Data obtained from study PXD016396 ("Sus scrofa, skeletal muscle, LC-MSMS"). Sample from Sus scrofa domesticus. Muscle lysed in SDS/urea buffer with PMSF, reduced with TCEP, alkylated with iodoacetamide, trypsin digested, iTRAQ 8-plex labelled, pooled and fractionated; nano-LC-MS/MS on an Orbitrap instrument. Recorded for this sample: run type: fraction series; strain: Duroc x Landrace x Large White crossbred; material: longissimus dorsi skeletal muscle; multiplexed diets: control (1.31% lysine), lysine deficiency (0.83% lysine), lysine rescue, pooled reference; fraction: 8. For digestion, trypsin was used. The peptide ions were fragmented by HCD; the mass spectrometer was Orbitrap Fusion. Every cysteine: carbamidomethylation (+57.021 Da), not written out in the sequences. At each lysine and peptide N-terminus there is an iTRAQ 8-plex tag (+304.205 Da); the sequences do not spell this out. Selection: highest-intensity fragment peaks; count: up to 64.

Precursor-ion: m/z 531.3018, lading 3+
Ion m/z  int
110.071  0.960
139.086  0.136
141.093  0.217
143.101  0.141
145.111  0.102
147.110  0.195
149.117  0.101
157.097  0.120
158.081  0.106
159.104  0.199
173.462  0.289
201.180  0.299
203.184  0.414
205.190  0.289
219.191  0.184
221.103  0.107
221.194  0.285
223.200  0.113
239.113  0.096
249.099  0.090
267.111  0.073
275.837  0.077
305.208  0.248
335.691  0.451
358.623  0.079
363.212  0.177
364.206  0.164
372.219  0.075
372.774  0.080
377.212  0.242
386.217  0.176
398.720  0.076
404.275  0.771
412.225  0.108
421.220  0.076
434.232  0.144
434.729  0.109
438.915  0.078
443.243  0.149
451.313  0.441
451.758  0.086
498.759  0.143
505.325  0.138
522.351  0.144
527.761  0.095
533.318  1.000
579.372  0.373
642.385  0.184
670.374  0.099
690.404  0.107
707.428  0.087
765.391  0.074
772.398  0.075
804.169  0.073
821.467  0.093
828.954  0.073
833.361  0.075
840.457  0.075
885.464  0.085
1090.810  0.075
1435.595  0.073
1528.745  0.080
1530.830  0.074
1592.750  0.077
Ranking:
* VEHTNQGAK, probability 99%
Chemical formula: C54[13C]14H114N20[15N]2O21
Calculated monoisotopic mass: 1590.8939 Da
Error: -6.5 ppm
Observed mass: 1590.884 Da
Peak annotations: 110.07: imm(H), 221.10: int. HT-H2O, 239.11: int. HT, 305.21: tag ion, 335.69: b3²⁺, 377.21: b4-H2O²⁺, 386.22: b4²⁺, 404.28: b1, 434.23: b5-H2O²⁺, 451.31: y1, 505.33: a2, 522.35: y2, 533.32: b2, 579.37: y3, 642.39: a3, 670.37: b3, 690.40: y4-NH3, 707.43: y4, 821.47: y5, 885.46: b5